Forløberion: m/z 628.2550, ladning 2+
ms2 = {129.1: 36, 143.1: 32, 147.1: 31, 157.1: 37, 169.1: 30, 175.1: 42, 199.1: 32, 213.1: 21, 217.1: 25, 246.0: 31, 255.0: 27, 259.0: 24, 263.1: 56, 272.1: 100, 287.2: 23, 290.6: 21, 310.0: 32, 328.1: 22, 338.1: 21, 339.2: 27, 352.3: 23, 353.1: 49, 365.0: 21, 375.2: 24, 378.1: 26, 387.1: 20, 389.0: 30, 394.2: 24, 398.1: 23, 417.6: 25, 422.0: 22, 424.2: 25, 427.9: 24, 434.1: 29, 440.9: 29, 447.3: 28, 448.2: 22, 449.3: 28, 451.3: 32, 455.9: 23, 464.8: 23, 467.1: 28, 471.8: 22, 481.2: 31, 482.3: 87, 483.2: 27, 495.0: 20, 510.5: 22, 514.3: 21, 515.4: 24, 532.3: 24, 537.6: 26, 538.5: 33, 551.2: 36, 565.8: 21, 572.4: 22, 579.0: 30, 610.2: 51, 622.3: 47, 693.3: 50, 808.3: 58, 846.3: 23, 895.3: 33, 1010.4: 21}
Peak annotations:
* 175.1 = y1+
* 272.1 = y2+
* 482.3 = y4+
* 263.1 = b2+
* 157.1 = y1-H2O+
* 551.2 = y5-H3PO4+
* 622.3 = y6-H3PO4+
* 693.3 = y7-H3PO4+
* 808.3 = y8-H3PO4+
* 895.3 = y9-H3PO4+
* 1010.4 = y10-H3PO4+
* 447.3 = b4-H2O+
* 483.2 = y4+ isotope
Likeliest peptide: M[Oxidation]DSDAAS[Phospho]PLPR
Conf.: 99%
Modifications: oxidation on M1 and phosphorylation on S7
Molecular formula: C47H79N14O22PS
Monoisotopic mass: 1254.4952 Da
Mass error: +0.2 ppm
Explained intensity: 31%
Bond coverage: 4 of 10
Source protein: Pleckstrin homology-like domain family B member 1 (Phldb1, Q6PDH0)
Residues: 970-980
Precursor neutral mass: 1254.495 Da

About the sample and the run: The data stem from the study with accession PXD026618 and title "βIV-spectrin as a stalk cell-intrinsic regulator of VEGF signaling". Sample origin: Mus musculus. Experimental condition: material: endothelial cells; extract: phosphopeptide enrichment, Fe-NTA. The instrument used was Orbitrap Fusion Lumos. Fragment tolerance: 0.5 m/z.